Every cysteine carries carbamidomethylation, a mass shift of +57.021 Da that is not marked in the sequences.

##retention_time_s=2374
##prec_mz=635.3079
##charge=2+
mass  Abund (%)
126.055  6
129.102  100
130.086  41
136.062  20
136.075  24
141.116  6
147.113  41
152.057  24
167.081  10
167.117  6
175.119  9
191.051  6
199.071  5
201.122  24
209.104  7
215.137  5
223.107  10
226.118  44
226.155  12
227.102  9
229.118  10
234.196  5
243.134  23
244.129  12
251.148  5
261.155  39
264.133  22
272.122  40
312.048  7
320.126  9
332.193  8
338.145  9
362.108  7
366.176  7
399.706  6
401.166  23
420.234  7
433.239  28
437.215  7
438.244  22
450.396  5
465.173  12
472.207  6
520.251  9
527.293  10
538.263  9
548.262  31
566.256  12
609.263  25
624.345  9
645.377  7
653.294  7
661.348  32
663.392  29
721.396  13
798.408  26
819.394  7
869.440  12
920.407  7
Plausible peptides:
1) [+43.0058]-DLEAHIDTANK (prob. 0.85)
2) another sequence or form (prob. 0.15)
PTMs: carbamylation on the N-terminus; Calculated mass: 1268.5997 Da; Error: +1.2 ppm; Intensity explained: 51%; Cleavages seen: 9 of 10; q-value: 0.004; From protein: Myosin-9 (Myh9, Q8VDD5); Residues: 1621-1631; Precursor neutral mass: 1268.601 Da; Order not shown by the fragments: D1-L2
Fragment assignments: y1-H2O 129.102 | y1-NH3 130.086 | y1 147.113 | a2 244.129 | y2 261.155 | b2 272.122 | y3 332.193 | internal EAH 338.145 | internal HID 366.176 | y7++ 399.706 | b3 401.166 | y4 433.239 | internal AHID 437.215 | b4 472.207 | y5 548.262 | b5 609.263 | y6 661.348 | y7 798.408 | y8 869.440 | b8-H2O 920.407

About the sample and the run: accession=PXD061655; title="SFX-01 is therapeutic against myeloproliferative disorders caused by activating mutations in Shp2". The analysed material came from Mus musculus. Experimental condition: material: CD11b+ myeloid bone marrow cells; genotype: Ptpn11 D61G heterozygous; time: 2 h; medium: serum-free medium; extract: TiO2-enriched phosphopeptides. The digestion used trypsin. Run on Q Exactive.